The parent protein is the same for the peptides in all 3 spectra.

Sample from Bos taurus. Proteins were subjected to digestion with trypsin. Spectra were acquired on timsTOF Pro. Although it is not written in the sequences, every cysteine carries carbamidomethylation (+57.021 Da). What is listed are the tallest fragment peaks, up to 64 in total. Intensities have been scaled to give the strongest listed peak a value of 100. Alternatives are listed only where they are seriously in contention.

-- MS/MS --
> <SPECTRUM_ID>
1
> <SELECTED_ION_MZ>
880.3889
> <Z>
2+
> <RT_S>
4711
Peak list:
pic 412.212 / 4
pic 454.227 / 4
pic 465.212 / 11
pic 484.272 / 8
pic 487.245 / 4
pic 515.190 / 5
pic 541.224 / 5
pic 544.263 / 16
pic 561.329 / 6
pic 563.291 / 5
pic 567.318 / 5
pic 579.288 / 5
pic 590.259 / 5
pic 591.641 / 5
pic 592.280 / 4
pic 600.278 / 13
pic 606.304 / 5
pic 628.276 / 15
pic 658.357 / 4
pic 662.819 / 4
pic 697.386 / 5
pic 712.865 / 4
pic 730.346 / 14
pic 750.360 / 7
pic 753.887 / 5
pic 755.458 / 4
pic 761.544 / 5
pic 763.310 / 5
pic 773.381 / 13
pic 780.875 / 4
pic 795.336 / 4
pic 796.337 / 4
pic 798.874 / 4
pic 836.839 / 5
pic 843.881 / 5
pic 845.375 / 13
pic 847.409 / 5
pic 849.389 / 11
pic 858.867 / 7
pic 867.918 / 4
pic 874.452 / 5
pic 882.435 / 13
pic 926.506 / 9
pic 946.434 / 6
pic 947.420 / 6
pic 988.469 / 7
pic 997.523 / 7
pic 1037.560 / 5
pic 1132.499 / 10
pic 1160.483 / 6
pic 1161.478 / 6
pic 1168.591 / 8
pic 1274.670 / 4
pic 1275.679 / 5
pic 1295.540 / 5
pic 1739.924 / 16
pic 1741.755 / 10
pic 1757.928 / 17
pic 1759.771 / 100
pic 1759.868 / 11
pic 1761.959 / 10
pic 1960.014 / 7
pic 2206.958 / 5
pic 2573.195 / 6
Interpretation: LGFM(ox)YWTDWGENPK
Confidence: confident, 99%
Labelled peaks:
1759.771  precursor
544.263  y(5)
628.276  b(5)
730.346  y(6)
600.278  a(5)
845.375  y(7)
465.212  b(4)
1132.499  y(9)
750.360  b(6)-64
796.337  b(6)-18
487.245  y(4)
795.336  y(12)^2

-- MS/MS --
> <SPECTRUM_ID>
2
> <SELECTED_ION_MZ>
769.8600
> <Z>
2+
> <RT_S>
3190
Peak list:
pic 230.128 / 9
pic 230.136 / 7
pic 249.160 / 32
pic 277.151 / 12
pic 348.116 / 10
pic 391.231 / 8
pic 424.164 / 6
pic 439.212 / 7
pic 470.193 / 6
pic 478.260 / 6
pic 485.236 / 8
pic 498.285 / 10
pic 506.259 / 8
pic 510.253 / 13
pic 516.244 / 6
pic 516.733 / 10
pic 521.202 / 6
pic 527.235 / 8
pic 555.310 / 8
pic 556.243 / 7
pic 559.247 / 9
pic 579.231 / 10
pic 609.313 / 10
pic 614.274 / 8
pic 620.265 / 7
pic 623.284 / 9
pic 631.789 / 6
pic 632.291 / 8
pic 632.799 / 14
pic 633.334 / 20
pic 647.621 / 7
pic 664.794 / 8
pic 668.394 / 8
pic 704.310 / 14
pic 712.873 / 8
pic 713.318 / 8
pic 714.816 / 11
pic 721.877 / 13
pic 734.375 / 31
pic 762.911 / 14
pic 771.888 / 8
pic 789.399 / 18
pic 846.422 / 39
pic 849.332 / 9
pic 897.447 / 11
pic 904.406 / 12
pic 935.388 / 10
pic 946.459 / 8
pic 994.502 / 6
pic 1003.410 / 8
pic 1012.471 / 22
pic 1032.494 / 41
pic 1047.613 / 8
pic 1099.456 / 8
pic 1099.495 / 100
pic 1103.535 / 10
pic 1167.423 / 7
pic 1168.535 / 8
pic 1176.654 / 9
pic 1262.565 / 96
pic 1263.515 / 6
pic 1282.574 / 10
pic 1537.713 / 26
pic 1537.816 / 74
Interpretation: IYYSDYTNQMIK
Confidence: confident, 99%
Labelled peaks:
1099.495  y(9)
1262.565  y(10)
249.160  a(2)
734.375  y(6)
1012.471  y(8)
633.334  y(5)
704.310  y(11)-18^2
277.151  b(2)
897.447  y(7)
623.284  y(10)-17^2
391.231  y(3)
713.318  y(11)^2
632.291  y(10)^2 isotope
1003.410  b(8)-17
631.789  y(10)^2

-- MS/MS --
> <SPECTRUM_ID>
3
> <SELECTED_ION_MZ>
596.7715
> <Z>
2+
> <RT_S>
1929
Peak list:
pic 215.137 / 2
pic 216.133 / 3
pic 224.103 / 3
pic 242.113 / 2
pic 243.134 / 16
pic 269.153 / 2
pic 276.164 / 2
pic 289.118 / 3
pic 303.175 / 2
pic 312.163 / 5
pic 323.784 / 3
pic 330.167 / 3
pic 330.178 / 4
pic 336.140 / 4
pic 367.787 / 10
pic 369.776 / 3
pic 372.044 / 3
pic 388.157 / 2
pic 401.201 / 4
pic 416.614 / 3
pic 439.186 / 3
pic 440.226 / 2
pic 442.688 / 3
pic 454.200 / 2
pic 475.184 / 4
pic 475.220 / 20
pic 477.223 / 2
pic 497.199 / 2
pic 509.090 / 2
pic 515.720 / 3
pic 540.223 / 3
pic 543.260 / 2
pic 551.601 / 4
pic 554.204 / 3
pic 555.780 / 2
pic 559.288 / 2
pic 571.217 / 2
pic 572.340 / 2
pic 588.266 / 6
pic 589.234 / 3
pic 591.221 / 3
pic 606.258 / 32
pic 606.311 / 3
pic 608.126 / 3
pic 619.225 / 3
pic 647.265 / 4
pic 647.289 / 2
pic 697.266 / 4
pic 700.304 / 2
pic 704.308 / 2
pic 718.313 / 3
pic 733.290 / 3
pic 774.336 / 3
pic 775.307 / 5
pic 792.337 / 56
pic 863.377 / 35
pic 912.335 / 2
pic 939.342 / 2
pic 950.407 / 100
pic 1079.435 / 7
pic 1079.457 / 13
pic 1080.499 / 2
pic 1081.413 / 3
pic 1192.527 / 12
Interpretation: IESAWMDGQR
Confidence: confident, 99%
Labelled peaks:
950.407  y(8)
792.337  y(6)
863.377  y(7)
606.258  y(5)
475.220  y(4)
243.134  b(2)
1079.457  y(9)
1192.527  precursor
588.266  precursor-17^2
775.307  y(6)-17
401.201  b(4)
540.223  y(9)^2
718.313  b(6)
330.167  b(3)
774.336  y(6)-18
589.234  y(5)-17
388.157  y(6)-17^2
700.304  b(6)-18
303.175  y(2)
215.137  a(2)

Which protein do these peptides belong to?
Low-density lipoprotein receptor-related protein 2 (LRP2, F1N6H1).